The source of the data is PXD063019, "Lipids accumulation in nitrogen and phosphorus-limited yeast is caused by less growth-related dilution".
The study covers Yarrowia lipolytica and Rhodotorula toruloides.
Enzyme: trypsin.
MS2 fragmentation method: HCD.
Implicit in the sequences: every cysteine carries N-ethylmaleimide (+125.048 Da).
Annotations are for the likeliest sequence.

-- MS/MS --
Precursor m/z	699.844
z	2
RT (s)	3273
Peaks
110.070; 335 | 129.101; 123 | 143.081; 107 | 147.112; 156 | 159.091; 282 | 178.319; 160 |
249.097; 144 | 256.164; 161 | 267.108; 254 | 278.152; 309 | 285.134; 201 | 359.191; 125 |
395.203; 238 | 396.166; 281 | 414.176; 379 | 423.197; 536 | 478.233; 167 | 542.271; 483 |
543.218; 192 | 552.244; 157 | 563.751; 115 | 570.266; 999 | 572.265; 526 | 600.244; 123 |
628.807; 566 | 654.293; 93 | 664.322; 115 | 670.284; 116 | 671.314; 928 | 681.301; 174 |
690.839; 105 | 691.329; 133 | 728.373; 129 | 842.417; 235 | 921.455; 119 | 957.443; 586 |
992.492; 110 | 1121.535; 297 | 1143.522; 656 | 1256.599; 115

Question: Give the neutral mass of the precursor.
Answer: 1397.673 Da. Working: subtract the proton mass 1.00728 from the m/z, then multiply by 2.

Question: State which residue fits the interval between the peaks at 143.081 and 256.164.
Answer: gap=113.083; residue=leucine or isoleucine (L/I); residue mass=113.084

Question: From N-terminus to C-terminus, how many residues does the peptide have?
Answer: 12 residues long.

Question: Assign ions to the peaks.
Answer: [(147.112, "y1 +K"), (278.152, "y2 +M"), (478.233, "y4 +AE"), (728.373, "y6 +HL"), (842.417, "y7 +N"), (957.443, "y8 +D"), (1143.522, "y9 +W"), (572.265, "y9(2+)"), (1256.599, "y10 +L"), (628.807, "y10(2+)"), (664.322, "y11(2+) +A"), (143.081, "b2 +AA"), (256.164, "b3 +L"), (671.314, "b6 +WDN"), (921.455, "b8 +HL"), (992.492, "b9 +A"), (1121.535, "b10 +E"), (129.101, "y1-18"), (563.751, "y9-17(2+)"), (654.293, "b6-17"), (690.839, "p-18(2+)"), (691.329, "p-17(2+)"), (110.070, "H immonium"), (159.091, "W immonium")]

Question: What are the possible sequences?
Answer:
1) AALWDNHLAEMK: 0.99